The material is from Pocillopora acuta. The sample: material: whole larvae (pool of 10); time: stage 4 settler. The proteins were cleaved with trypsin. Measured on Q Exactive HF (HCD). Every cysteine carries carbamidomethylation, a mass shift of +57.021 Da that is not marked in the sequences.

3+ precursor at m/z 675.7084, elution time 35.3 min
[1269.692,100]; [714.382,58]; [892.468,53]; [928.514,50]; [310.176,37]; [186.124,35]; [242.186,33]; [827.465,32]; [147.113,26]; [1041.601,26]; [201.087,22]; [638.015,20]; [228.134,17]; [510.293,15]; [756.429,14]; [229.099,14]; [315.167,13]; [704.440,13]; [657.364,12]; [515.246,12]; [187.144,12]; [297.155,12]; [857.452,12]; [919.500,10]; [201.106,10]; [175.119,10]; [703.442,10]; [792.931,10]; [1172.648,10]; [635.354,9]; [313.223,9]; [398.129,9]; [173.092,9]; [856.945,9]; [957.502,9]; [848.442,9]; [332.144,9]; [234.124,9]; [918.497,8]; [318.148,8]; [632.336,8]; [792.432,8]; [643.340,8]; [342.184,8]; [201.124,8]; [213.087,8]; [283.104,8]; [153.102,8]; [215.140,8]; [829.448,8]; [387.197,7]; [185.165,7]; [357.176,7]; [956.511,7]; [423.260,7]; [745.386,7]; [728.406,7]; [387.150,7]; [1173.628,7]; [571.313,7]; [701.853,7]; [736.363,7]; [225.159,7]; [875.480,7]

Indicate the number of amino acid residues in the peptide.
Peptide length = 18 residues.

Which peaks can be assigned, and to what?
y1 at 147.113, int(AE-CO) at 173.092, int(GK) at 186.124, int(LT-CO) at 187.144, int(AE) at 201.087, int(PM-CO) at 201.106, int(SI) at 201.124, int(LT) at 215.140, b2-NH3 at 225.159, int(PM) at 229.099, b2 at 242.186, int(EGK-H2O) at 297.155, y2 at 310.176, b3 at 313.223, int(EGK) at 315.167, int(PML) at 342.184, int(AEEG) at 387.150, y3 at 423.260, y4 at 510.293, b5 at 571.313, y11²⁺ at 635.354, y17³⁺ at 638.015, y5 at 657.364, y6 at 714.382, b7 at 756.429, y14²⁺ at 792.432, b15-H2O²⁺ at 792.931, y7 at 827.465, y15-NH3²⁺ at 848.442, y15²⁺ at 856.945, y15²⁺ M+1 at 857.452, y16²⁺ at 892.468, y8 at 928.514, y17²⁺ at 956.511, y9 at 1041.601, y10 at 1172.648, y11 at 1269.692

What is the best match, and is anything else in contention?
LKAEEGKPMLTIGFSIYK, firm